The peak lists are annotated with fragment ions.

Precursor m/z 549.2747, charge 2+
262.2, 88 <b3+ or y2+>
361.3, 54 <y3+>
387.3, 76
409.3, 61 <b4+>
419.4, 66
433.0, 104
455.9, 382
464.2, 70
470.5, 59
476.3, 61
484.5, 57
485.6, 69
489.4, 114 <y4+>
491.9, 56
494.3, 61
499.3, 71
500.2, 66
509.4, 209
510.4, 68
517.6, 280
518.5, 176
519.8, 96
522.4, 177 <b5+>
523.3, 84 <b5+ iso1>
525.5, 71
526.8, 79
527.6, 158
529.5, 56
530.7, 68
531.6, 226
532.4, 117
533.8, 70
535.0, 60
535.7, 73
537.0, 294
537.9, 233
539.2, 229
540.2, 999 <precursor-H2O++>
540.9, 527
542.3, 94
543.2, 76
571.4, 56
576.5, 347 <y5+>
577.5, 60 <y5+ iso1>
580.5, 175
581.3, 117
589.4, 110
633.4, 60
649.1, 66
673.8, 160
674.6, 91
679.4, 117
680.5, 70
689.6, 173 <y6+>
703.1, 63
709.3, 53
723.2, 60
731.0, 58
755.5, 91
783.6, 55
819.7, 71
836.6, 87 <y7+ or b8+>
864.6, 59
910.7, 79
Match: FGGM(ox)ISQVSR [0.85]
PTMs: oxidation on M4 | Molecular formula: C46H76N14O15S | Theoretical neutral mass: 1096.5335 Da | Precursor error: +1.2 ppm | Backbone bonds with an ion: 4 of 9 | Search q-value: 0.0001 | Order not fixed by the main ion series: F1-M4, V8-R10

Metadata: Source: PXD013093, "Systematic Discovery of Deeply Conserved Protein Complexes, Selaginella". Taxonomy: Selaginella moellendorffii. Proteins were proteolysed with trypsin. MS instrument: Orbitrap Fusion Lumos. Fragment m/z values are accurate only to about 0.5.